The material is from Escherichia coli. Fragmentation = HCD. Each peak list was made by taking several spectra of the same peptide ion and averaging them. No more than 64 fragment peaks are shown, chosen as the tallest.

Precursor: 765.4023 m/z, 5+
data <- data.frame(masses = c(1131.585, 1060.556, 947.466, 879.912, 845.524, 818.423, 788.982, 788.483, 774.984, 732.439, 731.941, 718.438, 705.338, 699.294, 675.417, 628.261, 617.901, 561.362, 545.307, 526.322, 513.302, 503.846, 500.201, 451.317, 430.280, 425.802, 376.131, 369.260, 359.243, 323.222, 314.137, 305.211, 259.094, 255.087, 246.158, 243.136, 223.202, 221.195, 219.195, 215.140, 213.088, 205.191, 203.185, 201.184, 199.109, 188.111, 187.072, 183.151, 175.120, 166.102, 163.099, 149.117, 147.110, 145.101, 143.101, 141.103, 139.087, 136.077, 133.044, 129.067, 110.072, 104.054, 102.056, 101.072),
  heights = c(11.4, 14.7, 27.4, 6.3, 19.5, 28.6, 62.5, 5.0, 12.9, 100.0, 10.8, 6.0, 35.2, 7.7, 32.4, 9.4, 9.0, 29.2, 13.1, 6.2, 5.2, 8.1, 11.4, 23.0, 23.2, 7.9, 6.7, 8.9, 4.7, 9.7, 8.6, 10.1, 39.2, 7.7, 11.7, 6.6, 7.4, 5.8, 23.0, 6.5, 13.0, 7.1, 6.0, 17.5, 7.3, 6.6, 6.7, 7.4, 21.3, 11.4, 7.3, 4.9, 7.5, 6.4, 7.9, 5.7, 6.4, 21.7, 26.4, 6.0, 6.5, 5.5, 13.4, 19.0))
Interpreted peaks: 175.120: y1 +R, 246.158: y2 +A, 359.243: y3 +L, 430.280: y4 +A, 545.307: y5 +D, 705.338: y6 +C(cam), 818.423: y7 +I, 947.466: y8 +E, 1060.556: y9 +L, 1131.585: y10 +A, 879.912: y16(2+), 369.260: b1(2+) +(itraq8)-K(itraq8), 425.802: b2(2+) +L, 503.846: b4(2+) +GV, 561.362: b5(2+) +D, 617.901: b6(2+) +I, 675.417: b7(2+) +D, 732.439: b8(2+) +N, 788.982: b9(2+) +L, 845.524: b10(2+) +L, 187.072: int GE, 213.088: int PD, 215.140: int LE-28, 243.136: int LE, 314.137: int PDT, 376.131: int C(cam)SQ, 500.201: int PDTGE, 628.261: int PDTGEQ, 101.072: immonium Q, 102.056: immonium E, 133.044: immonium C(cam), 305.211: tag ion
Top hit: (itraq8)-K(itraq8)LGVDIDNLLC(cam)SQPDTGEQALEIC(cam)DALAR - 0.99
PTMs: an iTRAQ 8-plex tag on the N-terminus, an iTRAQ 8-plex tag on K1, carbamidomethylation on C11 and carbamidomethylation on C24
Explained intensity: 66%
Organism: Escherichia coli